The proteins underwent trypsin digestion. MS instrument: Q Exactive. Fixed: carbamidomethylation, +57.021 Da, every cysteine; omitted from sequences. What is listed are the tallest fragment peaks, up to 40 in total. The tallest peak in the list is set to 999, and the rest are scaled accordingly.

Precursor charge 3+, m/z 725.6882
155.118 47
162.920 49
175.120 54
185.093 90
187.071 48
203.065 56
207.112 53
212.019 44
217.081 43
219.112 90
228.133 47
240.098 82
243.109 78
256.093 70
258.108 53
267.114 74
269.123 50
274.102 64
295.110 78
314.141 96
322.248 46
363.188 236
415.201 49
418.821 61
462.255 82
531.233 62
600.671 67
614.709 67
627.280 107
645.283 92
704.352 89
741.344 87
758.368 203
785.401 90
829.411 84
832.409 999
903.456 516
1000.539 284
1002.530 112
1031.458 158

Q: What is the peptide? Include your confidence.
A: TTEQANLASDAAVAGANQVSEK
Match confidence: 99%
Could also be: nothing close

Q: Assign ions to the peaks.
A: 185.093 b2-H2O | 187.071 int(DA) | 203.065 int(SD) | 217.081 int(SE) | 228.133 int(NL) | 240.098 int(EQ-H2O) | 243.109 int(NQ) | 256.093 int(ASD-H2O) | 258.108 int(EQ) | 274.102 int(ASD) | 314.141 b3-H2O | 363.188 y3 | 462.255 y4 | 531.233 b5 | 627.280 b6-H2O | 645.283 b6 | 704.352 y6 | 741.344 b7-NH3 | 758.368 b7 | 829.411 b8 | 832.409 y8 | 903.456 y9 | 1002.530 y10 | 1031.458 b10